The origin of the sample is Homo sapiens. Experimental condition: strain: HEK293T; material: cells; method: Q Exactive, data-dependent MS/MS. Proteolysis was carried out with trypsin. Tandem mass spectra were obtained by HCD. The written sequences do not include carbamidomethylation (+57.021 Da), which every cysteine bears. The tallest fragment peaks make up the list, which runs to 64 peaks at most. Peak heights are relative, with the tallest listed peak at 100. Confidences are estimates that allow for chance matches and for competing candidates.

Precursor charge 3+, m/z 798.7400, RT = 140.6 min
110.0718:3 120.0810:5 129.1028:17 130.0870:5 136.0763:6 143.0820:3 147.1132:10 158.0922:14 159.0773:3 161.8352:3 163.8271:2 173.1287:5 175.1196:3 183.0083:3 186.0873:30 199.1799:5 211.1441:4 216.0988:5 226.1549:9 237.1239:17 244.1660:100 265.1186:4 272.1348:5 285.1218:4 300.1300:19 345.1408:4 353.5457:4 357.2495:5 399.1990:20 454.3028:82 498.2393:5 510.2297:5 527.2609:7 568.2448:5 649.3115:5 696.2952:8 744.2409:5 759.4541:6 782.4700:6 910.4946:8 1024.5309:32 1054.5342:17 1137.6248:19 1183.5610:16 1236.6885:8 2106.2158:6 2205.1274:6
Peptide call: NANVQDAATNSAVLNENNVPLPK with an M+1 precursor
ID confidence: 0.85
Lower-ranked matches: another sequence or form (prob. 0.15)
Modifications: none | Formula: C100H165N31O37 | Calculated mass: 2392.1983 Da | Share of listed intensity explained: 69% | Bond coverage: 11 of 22 | Protein: Band 4.1-like protein 5 (EPB41L5, Q9HCM4) | Residues: 588-610 | Species: Homo sapiens | Observed mass: 2393.198 Da (M+1 peak)
Ions assigned: 129.10: y1-H2O; 130.09: y1-NH3; 143.08: int. AA; 147.11: y1; 158.09: a2; 159.08: int. SA; 186.09: b2; 211.14: int. PL; 216.10: int. TN; 226.15: y2-H2O; 244.17: y2; 272.13: a3; 300.13: b3; 357.25: y3; 399.20: b4; 454.30: y4; 510.23: b5-NH3; 527.26: b5; 696.30: b7-NH3; 910.49: y8; 1137.62: y10; 1236.69: y11